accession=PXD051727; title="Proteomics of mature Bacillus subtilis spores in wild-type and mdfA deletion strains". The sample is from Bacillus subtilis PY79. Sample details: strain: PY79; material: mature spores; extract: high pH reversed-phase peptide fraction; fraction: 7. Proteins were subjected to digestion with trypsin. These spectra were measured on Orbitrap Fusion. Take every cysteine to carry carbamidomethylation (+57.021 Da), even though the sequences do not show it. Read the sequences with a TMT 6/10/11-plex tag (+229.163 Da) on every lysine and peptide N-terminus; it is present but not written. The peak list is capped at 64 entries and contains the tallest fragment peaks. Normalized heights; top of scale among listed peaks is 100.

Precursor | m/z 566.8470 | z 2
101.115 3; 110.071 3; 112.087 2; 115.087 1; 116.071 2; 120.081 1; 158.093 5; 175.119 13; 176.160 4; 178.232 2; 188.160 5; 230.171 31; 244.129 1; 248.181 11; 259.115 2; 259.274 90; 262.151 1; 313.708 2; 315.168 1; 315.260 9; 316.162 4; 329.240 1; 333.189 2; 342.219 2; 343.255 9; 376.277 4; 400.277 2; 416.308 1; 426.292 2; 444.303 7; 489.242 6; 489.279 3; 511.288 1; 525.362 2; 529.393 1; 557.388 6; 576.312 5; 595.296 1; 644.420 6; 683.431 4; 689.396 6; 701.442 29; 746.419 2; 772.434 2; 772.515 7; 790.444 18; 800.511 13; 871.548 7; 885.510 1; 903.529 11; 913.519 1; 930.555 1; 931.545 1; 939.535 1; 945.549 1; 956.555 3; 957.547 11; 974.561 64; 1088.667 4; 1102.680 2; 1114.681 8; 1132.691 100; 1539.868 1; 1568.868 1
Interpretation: LTLSGVASR
Confidence: 0.99
Modifications: only the fixed ones; Theoretical neutral mass: 1131.6815 Da; Error: -1.8 ppm; Cleavages seen: 8 of 8; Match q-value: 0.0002; Organism: Bacillus subtilis; Observed mass: 1131.679 Da
Peaks accounted for: R-NH3 immonium (112.087), y1-NH3 (158.093), y1 (175.119), whole tag (230.171), int. SGV (244.129), y2 (262.151), int. SGVA (315.168), a1 (315.260), y3-NH3 (316.162), y3 (333.189), b1 (343.255), a2 (416.308), b2-H2O (426.292), b2 (444.303), y5 (489.279), a3 (529.393), b3 (557.388), y6 (576.312), b4 (644.420), b5-H2O (683.431), y7 (689.396), b5 (701.442), y8-H2O (772.434), a6 (772.515), y8 (790.444), b6 (800.511), b7 (871.548), parent (1132.691)